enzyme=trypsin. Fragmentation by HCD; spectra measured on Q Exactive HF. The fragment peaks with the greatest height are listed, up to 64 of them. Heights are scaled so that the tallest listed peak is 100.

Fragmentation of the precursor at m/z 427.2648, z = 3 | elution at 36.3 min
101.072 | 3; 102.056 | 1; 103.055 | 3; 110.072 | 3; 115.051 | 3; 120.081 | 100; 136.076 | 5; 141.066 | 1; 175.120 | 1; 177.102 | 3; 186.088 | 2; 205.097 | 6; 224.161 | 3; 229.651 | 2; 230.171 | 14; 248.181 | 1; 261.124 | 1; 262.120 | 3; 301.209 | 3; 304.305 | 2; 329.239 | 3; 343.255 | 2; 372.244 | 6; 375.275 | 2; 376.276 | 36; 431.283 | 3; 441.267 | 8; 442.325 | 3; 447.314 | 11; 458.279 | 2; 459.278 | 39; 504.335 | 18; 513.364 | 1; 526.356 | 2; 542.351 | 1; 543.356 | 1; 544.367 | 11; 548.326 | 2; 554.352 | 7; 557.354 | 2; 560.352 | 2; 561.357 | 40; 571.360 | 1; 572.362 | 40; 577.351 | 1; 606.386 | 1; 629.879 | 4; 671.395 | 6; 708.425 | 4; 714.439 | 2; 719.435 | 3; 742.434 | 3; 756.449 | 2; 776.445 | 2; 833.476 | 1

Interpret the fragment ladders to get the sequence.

From precursor m/z 427.2648 and charge 3+, the neutral mass comes to 1278.773 Da.

Start at 19.018 (water plus a proton) and follow the y series from the C-terminus:
y1 376.276: +357.258 = K(+229.16)
y2 447.314: +71.038 = A
y3 504.335: +57.021 = G
y4 561.357: +57.022 = G
y5 708.425: +147.068 = F
Last y ion to whole peptide (MH+): 571.35 = a gap that fits R + W, after taking off the terminal +229.16 (order open)

With a proton (1.007) as the starting point, the b ladder from the N-terminus reads:
b1 301.209: +300.202 = A with the terminal +229.16
b2 372.244: +71.035 = A
b3 459.278: +87.034 = S
b4 572.362: +113.084 = L/I
b5 719.435: +147.073 = F
b6 776.445: +57.010 = G
b7 833.476: +57.031 = G
Interval from the last b ion to the full peptide (MH+ less H2O): 428.29 = a gap that fits A + K(+229.16) (order open)

Matched to (tmt)-AASIFGGAK(tmt), 1278.770 Da calc. Caveat: nothing in these steps tells L from I.

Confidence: 99%
Interpreted peaks:
115.05 internal-GG
120.08 imm. F
177.10 internal-FG-CO
186.09 internal-GGA
205.10 internal-FG
224.16 y2++
230.17 whole tag
262.12 internal-FGG
301.21 b1
372.24 b2
376.28 y1
431.28 a3
441.27 b3-H2O
447.31 y2
459.28 b3
504.34 y3
544.37 a4
554.35 b4-H2O
561.36 y4
572.36 b4
708.43 y5
719.44 b5
776.45 b6
833.48 b7